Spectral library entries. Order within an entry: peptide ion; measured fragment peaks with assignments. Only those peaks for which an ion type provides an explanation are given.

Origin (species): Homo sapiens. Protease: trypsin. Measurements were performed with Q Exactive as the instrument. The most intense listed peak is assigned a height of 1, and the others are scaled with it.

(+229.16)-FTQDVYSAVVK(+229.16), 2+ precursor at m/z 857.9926
-----
120.081  0.03 (immonium F)
136.076  0.04 (immonium Y)
230.170  1.00 (tag ion)
349.244  0.07 (a1)
376.275  0.30 (y1)
377.238  0.11 (b1)
450.292  0.02 (a2)
478.284  0.04 (b2)
721.371  0.27 (b4)
820.441  0.06 (b5)
983.500  0.03 (b6)
1070.535  0.03 (b7)
-----
Confidence: 0.99